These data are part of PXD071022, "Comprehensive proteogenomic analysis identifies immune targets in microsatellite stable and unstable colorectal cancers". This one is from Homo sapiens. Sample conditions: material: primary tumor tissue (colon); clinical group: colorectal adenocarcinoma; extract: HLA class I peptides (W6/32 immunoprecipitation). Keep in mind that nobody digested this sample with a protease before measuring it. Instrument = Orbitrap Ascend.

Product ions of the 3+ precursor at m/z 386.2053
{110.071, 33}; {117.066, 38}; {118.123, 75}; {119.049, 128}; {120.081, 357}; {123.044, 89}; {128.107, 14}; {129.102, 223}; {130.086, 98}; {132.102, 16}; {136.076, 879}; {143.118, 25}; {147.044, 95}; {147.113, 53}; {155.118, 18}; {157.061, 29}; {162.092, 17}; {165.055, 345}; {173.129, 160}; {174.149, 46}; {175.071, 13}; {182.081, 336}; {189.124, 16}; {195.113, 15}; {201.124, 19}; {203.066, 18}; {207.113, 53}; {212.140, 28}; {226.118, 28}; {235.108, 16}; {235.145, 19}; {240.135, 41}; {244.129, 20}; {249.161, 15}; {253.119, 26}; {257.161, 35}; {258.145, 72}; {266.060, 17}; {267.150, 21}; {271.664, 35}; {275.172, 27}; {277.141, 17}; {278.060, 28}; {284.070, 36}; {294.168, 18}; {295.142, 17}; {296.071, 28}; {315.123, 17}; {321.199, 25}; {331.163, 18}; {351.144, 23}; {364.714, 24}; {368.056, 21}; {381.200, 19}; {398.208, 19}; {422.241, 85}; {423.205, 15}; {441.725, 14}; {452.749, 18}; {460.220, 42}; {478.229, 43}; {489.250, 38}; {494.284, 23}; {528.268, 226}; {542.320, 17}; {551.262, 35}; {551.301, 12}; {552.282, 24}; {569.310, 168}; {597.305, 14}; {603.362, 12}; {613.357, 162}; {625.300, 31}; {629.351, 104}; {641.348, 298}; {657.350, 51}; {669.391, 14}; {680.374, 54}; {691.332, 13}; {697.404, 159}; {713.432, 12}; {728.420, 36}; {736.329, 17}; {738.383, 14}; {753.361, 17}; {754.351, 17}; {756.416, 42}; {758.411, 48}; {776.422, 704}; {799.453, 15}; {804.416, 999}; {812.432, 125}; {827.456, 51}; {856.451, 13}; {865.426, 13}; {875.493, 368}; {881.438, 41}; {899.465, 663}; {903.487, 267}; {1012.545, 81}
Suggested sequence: GSISDKFFQK
P(correct): 99%
Not ruled out: none
Calculated mass: 1155.5924 Da | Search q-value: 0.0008 | Organism: Homo sapiens
Fragment ions:
ion	m/z
y1	147.113
y2	275.172
y3	422.241
y4	569.310
y5	697.404
y6	812.432
y7	899.465
y8	1012.545
b3	258.145
b8(2+)	441.725
y1-H2O	129.102
y1-NH3	130.086
y2-H2O	257.161
y4-H2O	551.301
y4-NH3	552.282
y5-NH3	680.374
y6-NH3(2+)	398.208
b3-H2O	240.135
a2	117.066
internal SDK	331.163
internal FFQ	423.205
internal SDKF	478.229
F immonium	120.081